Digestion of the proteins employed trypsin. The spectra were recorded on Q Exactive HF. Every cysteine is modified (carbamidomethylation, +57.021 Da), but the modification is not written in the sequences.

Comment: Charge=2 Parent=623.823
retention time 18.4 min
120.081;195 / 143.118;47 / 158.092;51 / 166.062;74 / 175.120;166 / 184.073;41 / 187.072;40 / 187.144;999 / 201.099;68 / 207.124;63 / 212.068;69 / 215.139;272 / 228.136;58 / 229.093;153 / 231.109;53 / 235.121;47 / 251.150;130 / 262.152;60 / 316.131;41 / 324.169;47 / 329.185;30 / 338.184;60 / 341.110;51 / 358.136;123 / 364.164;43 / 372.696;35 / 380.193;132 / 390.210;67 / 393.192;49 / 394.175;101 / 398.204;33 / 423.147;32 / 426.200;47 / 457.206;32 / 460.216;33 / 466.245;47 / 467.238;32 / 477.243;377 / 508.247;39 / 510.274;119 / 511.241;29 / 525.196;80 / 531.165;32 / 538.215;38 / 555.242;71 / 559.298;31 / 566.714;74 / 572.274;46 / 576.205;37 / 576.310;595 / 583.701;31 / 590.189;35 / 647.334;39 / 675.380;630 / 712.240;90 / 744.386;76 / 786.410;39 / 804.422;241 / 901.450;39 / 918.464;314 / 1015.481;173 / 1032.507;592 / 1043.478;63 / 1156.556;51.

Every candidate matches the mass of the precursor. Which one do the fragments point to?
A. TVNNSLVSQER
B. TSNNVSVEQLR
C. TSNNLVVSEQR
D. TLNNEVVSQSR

Selected: D, TLNNEVVSQSR.

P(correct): 0.99
Ions assigned:
y1 175.120
y2 262.152
y3 390.210
y4 477.243
y5 576.310
y6 675.380
y7 804.422
y8 918.464
y9 1032.507
b2 215.139
b3 329.185
b5 572.274
y1-NH3 158.092
y4-NH3 460.216
y7-H2O 786.410
y9-NH3 1015.481
y9-NH3²⁺ 508.247
b4-NH3 426.200
b5-NH3 555.242
a2 187.144
internal NN-CO 201.099
internal LN 228.136
internal NN 229.093
internal NNE 358.136
internal NNEV 457.206